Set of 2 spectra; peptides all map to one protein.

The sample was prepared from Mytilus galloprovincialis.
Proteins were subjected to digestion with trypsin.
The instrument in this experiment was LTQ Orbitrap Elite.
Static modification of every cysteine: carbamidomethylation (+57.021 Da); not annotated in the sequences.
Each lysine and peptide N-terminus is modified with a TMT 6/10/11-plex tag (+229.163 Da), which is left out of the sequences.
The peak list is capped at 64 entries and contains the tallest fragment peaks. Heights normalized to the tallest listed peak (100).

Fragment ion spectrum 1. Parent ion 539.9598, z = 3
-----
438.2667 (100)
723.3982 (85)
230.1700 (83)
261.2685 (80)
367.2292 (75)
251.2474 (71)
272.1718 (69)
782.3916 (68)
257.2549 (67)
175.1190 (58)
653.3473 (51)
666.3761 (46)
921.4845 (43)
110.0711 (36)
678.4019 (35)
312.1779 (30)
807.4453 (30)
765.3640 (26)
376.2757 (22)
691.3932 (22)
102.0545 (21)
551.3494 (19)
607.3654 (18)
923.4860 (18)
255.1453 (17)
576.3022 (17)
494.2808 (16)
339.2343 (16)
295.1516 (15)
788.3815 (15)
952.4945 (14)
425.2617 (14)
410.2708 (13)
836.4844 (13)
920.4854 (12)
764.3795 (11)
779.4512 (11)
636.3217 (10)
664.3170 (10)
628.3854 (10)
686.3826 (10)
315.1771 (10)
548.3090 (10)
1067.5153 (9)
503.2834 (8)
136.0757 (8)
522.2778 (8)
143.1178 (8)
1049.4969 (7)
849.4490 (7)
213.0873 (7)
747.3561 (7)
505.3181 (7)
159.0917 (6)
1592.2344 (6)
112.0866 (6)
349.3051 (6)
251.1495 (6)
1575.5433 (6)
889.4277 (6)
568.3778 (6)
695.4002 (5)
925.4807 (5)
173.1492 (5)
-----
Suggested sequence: HALDGLENNLHR (0.99)
Labelled peaks: {"b2": 438.27, "b5": 723.40, "whole tag": 230.17, "b1": 367.23, "y6": 782.39, "y1": 175.12, "y5": 653.35, "b4": 666.38, "imm. H": 110.07, "y2": 312.18, "y6-NH3": 765.36, "imm. E": 102.05, "b3": 551.35, "a1": 339.23, "y2-NH3": 295.15, "y8": 952.49, "y3": 425.26, "a2": 410.27, "b6": 836.48, "y6-H2O": 764.38, "y5-NH3": 636.32, "y9": 1067.52, "y4-NH3": 522.28, "imm. R-NH3": 112.09, "int LH": 251.15, "a5": 695.40}

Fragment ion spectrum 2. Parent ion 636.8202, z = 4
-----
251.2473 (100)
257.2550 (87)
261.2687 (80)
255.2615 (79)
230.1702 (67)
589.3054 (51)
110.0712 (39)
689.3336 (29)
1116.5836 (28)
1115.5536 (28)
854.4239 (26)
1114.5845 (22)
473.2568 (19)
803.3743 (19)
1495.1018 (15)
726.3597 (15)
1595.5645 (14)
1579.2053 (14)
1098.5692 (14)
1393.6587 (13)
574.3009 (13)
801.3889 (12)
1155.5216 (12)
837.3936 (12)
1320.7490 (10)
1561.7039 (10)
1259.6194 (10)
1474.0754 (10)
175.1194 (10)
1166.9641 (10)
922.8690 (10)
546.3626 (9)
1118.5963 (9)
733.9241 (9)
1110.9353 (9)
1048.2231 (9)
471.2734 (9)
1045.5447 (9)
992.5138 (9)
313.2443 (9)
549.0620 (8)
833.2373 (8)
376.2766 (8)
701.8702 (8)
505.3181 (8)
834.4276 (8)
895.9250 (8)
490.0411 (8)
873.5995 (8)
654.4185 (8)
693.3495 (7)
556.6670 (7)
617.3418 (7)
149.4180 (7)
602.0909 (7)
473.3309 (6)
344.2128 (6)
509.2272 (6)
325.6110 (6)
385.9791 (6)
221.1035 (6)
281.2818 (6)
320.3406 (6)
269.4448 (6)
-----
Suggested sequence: NETDNQTKWDQHSNNVR (0.99)
Labelled peaks: {"whole tag": 230.17, "y5": 589.31, "imm. H": 110.07, "b4": 689.33, "y7": 854.42, "b2": 473.26, "b5": 803.37, "y6": 726.36, "b3": 574.30, "y9": 1155.52, "y7-NH3": 837.39, "y1": 175.12, "b1": 344.21}

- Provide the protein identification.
  Tektin (MGAL_10B039022, A0A8B6CY60).

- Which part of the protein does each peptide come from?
  NETDNQTKWDQHSNNVR (46-62), HALDGLENNLHR (360-371).

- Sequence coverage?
  The sequence coverage is 29 of 422 residues, equal to 7%.